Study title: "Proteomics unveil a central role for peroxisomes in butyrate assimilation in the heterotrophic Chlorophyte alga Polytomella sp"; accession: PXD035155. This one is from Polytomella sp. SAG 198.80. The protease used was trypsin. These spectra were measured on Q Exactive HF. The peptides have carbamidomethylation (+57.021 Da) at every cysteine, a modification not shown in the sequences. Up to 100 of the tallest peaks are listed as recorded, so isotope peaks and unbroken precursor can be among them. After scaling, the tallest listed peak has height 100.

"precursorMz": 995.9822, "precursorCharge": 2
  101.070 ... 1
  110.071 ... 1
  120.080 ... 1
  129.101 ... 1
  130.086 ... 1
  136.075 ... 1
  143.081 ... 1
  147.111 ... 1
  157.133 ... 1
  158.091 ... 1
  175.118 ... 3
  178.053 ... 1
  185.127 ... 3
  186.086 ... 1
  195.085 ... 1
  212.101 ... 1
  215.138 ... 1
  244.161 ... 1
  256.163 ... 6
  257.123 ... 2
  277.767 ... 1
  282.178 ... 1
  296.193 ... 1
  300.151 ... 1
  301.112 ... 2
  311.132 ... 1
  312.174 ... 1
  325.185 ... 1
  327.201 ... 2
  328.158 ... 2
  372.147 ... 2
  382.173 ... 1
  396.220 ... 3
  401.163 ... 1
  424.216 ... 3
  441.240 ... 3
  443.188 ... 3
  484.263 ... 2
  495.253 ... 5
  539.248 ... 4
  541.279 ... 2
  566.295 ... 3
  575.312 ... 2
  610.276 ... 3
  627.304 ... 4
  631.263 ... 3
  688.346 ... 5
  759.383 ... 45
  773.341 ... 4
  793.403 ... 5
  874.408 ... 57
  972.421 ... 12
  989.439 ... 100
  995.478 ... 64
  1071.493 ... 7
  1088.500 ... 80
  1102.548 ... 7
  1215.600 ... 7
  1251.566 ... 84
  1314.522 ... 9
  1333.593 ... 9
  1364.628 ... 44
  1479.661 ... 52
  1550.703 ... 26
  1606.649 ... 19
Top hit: ALAANADLYVN[Deamidated]DAFGTAHR
Conf.: 99%
Other contenders: n/a
PTMs: deamidation on N11
Formula: C87H131N25O29
Mass error: -2.3 ppm
Share of listed intensity explained: 79%
Bond coverage: 16 of 18
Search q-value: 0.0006
Precursor neutral mass: 1989.950 Da
Residues the ladder does not order: A1-L2, T16-A17
Annotated peaks:
110.071	imm(H)
120.080	imm(F)
136.075	imm(Y)
143.081	int AA
157.133	a2
158.091	y1-NH3
175.118	y1
185.127	b2
186.086	int AN
256.163	b3
257.123	int AAN
300.151	int ADL
301.112	int NAD
312.174	y2
327.201	b4
328.158	int AANA
372.147	int ANAD
401.163	int VN[Deamidated]DA
424.216	b5-NH3
441.240	b5
484.263	y4
495.253	b6-NH3
541.279	y5
610.276	b7-NH3
627.304	b7
688.346	y6
759.383	y7
874.408	y8
972.421	y9-NH3
989.439	y9
1071.493	y10-NH3
1088.500	y10
1251.566	y11
1364.628	y12
1479.661	y13
1550.703	y14